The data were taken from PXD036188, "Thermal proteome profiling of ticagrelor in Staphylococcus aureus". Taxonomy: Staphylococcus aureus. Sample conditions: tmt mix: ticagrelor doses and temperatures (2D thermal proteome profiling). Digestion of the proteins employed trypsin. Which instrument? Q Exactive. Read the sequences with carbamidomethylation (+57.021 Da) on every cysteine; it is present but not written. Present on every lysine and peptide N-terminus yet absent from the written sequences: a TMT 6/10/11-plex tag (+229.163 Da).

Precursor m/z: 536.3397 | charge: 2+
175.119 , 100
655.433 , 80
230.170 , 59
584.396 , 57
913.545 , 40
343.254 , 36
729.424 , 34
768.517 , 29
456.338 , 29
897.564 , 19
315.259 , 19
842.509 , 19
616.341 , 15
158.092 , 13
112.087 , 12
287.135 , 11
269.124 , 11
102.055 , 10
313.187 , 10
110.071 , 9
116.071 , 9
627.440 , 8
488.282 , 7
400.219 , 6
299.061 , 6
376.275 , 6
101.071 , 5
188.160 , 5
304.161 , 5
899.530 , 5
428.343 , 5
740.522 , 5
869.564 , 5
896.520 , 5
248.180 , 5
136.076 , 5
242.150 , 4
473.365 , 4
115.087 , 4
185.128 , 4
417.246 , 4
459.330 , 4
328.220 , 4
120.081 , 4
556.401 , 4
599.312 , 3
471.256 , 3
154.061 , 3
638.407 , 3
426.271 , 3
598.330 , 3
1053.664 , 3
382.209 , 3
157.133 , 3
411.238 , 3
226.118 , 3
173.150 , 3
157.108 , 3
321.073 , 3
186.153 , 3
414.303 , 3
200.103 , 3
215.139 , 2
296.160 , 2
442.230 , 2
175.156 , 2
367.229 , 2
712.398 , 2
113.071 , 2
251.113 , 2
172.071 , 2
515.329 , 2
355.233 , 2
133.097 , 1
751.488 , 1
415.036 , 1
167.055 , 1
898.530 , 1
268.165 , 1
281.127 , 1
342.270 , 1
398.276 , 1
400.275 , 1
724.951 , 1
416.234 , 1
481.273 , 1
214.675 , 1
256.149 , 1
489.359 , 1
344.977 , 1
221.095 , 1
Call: LIQALER, high, 99%
Bond coverage: 6 of 6 | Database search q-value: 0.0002 | Measured neutral mass: 1070.665 Da | Order taken from the database: none
Explained peaks: 175.12: y1 | 304.16: y2 | 417.25: y3 | 488.28: y4 | 616.34: y5 | 729.42: y6 | 343.25: b1 | 456.34: b2 | 584.40: b3 | 655.43: b4 | 768.52: b5 | 897.56: b6 | 157.11: y1-H2O | 158.09: y1-NH3 | 287.14: y2-NH3 | 400.22: y3-NH3 | 471.26: y4-NH3 | 598.33: y5-H2O | 599.31: y5-NH3 | 712.40: y6-NH3 | 638.41: b4-NH3 | 751.49: b5-NH3 | 315.26: a1 | 428.34: a2 | 556.40: a3 | 627.44: a4 | 740.52: a5 | 869.56: a6 | 157.13: internal-AL-CO | 185.13: internal-AL | 200.10: internal-QA | 242.15: internal-IQ | 313.19: internal-IQA | 426.27: internal-IQAL | 442.23: internal-QALE | 101.07: imm(Q) | 102.06: imm(E) | 112.09: imm(R-NH3) | 230.17: intact tag